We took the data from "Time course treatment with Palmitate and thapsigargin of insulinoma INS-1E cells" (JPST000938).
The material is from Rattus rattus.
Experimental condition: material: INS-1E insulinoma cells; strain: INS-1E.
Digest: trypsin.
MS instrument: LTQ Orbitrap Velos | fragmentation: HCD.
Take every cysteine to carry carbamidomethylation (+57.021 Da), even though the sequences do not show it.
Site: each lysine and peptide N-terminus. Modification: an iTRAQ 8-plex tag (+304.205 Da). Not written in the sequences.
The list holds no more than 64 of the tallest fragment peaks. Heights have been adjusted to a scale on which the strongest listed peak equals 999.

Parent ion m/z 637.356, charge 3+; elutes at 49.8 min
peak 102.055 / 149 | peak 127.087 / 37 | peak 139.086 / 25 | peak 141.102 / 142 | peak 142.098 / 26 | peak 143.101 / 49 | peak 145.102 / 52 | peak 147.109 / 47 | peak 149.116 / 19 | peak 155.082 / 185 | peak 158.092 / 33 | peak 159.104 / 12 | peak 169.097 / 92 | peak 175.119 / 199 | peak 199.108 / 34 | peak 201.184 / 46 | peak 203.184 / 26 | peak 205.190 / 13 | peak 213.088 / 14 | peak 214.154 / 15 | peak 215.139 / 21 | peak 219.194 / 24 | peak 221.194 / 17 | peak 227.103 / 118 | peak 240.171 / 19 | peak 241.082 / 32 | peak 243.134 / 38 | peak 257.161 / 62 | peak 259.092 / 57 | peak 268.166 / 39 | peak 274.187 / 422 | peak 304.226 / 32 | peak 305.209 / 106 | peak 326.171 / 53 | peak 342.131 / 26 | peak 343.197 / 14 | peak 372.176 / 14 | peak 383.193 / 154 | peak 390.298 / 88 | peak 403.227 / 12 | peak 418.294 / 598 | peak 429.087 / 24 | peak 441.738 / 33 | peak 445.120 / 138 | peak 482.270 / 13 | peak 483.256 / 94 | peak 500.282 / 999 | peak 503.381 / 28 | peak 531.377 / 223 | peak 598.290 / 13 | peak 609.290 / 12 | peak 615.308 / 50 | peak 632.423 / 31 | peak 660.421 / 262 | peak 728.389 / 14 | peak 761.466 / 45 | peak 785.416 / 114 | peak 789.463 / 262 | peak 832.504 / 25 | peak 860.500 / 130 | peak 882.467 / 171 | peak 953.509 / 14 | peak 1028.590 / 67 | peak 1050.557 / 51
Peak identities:
y(1) +R 175.119
y(2) +V 274.187
y(3) +E 403.227
y(4) +P 500.282
y(5) +D 615.308
y(6) +I 728.389
y(7) +G 785.416
y(8) +P 882.467
y(8)++ 441.738
y(9) +A 953.509
y(10) +P 1050.557
b(1) +I 418.294
b(2) +I 531.377
b(3) +E 660.421
b(4) +E 789.463
b(5) +A 860.500
b(7) +PA 1028.590
y(1)-NH3 158.092
y(2)-NH3 257.161
y(4)-H2O 482.270
y(4)-NH3 483.256
y(5)-NH3 598.290
a(1) 390.298
a(2) 503.381
a(3) 632.423
a(4) 761.466
a(5) 832.504
int(PG-CO) 127.087
int(AP-CO) 141.102
int(PG) 155.082
int(AP) 169.097
int(PE-CO) 199.108
int(DP) 213.088
int(IE-CO) 215.139
int(PE) 227.103
int(EE-H2O) 241.082
int(IE) 243.134
int(EE) 259.092
int(PGI) 268.166
int(IDP) 326.171
int(DPE) 342.131
int(IEE) 372.176
int(PGID) 383.193
int(PGIDPE) 609.290
imm. E 102.055
tag ion 305.209
Likeliest peptide: IIEEAPAPGIDPEVR
Match confidence: confident
Alternative assignments: n/a
Calculated monoisotopic mass: 1909.0463 Da
Matched intensity: 90%
Bond coverage: 14 of 14
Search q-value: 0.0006
Observed mass: 1909.046 Da